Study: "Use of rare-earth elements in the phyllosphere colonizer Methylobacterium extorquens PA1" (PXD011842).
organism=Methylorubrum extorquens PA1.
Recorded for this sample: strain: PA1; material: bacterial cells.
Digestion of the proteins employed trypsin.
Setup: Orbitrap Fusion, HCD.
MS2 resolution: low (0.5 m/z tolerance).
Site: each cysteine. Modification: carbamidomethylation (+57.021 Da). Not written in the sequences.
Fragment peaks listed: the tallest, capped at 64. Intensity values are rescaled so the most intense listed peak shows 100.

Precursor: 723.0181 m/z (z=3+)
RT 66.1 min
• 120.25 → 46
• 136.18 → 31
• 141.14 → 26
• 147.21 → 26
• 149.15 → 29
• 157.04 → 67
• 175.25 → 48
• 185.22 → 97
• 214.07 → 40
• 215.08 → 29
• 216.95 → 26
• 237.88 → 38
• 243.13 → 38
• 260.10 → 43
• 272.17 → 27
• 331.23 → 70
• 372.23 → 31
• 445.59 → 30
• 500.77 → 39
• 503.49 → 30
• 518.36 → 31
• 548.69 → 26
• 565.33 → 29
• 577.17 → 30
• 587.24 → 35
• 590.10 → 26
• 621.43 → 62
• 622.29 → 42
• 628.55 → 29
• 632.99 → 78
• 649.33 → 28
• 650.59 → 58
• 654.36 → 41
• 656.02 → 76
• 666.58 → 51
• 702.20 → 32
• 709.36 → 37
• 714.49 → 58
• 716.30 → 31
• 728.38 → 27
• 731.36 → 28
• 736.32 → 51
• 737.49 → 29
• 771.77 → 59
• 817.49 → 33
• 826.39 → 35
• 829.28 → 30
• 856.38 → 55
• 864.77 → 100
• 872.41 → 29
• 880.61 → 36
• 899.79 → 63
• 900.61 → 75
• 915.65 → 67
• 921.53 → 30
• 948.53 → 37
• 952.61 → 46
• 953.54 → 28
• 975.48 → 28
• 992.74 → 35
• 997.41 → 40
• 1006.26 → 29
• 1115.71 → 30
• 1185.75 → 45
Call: LASPAWNETGKLYDFPSDR
Confidence: 99%
Mods: none
Precursor mass error: -2.6 ppm
Matched intensity: 30%
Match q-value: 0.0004
Fragment annotation:
• 120.25 → 46 = imm F
• 136.18 → 31 = imm Y
• 141.14 → 26 = ?
• 147.21 → 26 = ?
• 149.15 → 29 = ?
• 157.04 → 67 = ?
• 175.25 → 48 = y1
• 185.22 → 97 = b2
• 214.07 → 40 = ?
• 215.08 → 29 = ?
• 216.95 → 26 = ?
• 237.88 → 38 = y4++
• 243.13 → 38 = ?
• 260.10 → 43 = ?
• 272.17 → 27 = b3
• 331.23 → 70 = ?
• 372.23 → 31 = ?
• 445.59 → 30 = ?
• 500.77 → 39 = ?
• 503.49 → 30 = ?
• 518.36 → 31 = ?
• 548.69 → 26 = ?
• 565.33 → 29 = ?
• 577.17 → 30 = ?
• 587.24 → 35 = ?
• 590.10 → 26 = ?
• 621.43 → 62 = y5
• 622.29 → 42 = ?
• 628.55 → 29 = ?
• 632.99 → 78 = y16+++
• 649.33 → 28 = ?
• 650.59 → 58 = ?
• 654.36 → 41 = ?
• 656.02 → 76 = ?
• 666.58 → 51 = ?
• 702.20 → 32 = ?
• 709.36 → 37 = ?
• 714.49 → 58 = y12++
• 716.30 → 31 = ?
• 728.38 → 27 = ?
• 731.36 → 28 = ?
• 736.32 → 51 = y6
• 737.49 → 29 = y6 iso1
• 771.77 → 59 = y13++
• 817.49 → 33 = ?
• 826.39 → 35 = ?
• 829.28 → 30 = ?
• 856.38 → 55 = ?
• 864.77 → 100 = y14++
• 872.41 → 29 = ?
• 880.61 → 36 = ?
• 899.79 → 63 = ?
• 900.61 → 75 = ?
• 915.65 → 67 = ?
• 921.53 → 30 = ?
• 948.53 → 37 = y16++
• 952.61 → 46 = ?
• 953.54 → 28 = ?
• 975.48 → 28 = ?
• 992.74 → 35 = ?
• 997.41 → 40 = b18++
• 1006.26 → 29 = ?
• 1115.71 → 30 = ?
• 1185.75 → 45 = ?